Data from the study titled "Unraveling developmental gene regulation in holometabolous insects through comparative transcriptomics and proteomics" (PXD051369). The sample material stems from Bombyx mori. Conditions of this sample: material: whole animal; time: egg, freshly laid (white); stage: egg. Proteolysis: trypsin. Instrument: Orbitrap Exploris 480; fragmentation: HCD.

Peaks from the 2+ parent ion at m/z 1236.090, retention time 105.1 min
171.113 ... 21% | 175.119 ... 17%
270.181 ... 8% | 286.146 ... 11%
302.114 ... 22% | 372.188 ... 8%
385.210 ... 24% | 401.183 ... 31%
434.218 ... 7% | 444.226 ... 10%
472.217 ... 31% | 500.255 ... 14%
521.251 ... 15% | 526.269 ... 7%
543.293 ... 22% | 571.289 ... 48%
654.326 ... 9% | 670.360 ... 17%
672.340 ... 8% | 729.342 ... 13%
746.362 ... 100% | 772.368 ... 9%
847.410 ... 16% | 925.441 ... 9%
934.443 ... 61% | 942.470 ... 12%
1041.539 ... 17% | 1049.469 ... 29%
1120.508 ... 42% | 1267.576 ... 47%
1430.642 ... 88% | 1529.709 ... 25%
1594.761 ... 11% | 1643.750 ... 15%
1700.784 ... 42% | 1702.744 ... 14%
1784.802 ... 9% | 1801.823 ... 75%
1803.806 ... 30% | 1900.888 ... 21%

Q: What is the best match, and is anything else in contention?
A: VAVDWVTGNVYFADSTPGASC[Carbamidomethyl]VR
Match confidence: 0.99

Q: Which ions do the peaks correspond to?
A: 171.11 -> b2, 175.12 -> y1, 270.18 -> b3, 302.11 -> int(DW), 372.19 -> int(VTGN), 385.21 -> b4, 401.18 -> int(VDW), 434.22 -> y3, 444.23 -> int(WVTG), 472.22 -> int(AVDW), 500.26 -> int(VDWV), 521.25 -> y4, 543.29 -> a5, 571.29 -> b5, 670.36 -> b6, 729.34 -> y7-NH3, 746.36 -> y7, 847.41 -> y8, 925.44 -> b9-NH3, 934.44 -> y9, 942.47 -> b9, 1041.54 -> b10, 1049.47 -> y10, 1120.51 -> y11, 1267.58 -> y12, 1430.64 -> y13, 1529.71 -> y14, 1643.75 -> y15, 1700.78 -> y16, 1784.80 -> y17-NH3, 1801.82 -> y17, 1900.89 -> y18